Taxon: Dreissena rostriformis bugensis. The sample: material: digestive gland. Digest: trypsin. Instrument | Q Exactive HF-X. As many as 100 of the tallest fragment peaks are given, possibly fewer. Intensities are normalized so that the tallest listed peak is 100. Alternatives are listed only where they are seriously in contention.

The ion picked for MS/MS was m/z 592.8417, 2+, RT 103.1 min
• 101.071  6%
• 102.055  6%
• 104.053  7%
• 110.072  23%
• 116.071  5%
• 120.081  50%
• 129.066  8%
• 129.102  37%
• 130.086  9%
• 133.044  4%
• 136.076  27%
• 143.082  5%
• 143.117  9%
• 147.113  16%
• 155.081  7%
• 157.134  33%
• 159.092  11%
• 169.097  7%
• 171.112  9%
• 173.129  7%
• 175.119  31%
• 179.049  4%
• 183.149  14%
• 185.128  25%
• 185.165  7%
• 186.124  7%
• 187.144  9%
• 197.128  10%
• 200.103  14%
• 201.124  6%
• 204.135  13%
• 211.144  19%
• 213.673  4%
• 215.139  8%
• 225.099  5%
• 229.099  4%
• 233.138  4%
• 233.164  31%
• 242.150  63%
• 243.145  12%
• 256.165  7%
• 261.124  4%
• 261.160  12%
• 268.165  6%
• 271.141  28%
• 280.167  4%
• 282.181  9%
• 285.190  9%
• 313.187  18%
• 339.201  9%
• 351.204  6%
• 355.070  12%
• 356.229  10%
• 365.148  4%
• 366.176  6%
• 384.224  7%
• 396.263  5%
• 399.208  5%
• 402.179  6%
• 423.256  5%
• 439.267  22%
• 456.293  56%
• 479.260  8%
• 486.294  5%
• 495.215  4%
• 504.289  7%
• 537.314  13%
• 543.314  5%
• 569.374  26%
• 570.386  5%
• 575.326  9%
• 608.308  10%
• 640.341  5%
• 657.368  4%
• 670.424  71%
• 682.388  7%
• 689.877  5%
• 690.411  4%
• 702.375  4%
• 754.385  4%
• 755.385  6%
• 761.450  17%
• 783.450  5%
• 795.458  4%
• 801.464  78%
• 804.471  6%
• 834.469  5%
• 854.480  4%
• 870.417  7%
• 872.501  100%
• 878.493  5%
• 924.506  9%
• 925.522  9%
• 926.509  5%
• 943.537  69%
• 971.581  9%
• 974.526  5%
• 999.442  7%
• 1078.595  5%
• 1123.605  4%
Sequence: GAIAAMTLPLAR (high)
PTMs: none
Monoisotopic mass: 1183.6747 Da
Explained intensity: 53%
Cleavages seen: 8 of 11
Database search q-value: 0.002
Observed mass: 1183.669 Da
Order not fixed by the main ion series: G1-A2, P9-A11
Fragment assignments:
101.071: a2
104.053: imm. M
129.066: b2
143.082: int. AA
157.134: int. AI-CO
175.119: y1
183.149: int. LP-CO
185.128: int. AI
187.144: int. TL-CO
197.128: int. TL-H2O
211.144: int. LP
215.139: int. TL
242.150: b3
256.165: int. AIA
282.181: int. PLA
285.190: a4
313.187: b4
356.229: a5
384.224: b5
439.267: y4-NH3
456.293: y4
569.374: y5
670.424: y6
783.450: y7-H2O
801.464: y7
872.501: y8
925.522: y9-H2O
926.509: y9-NH3
943.537: y9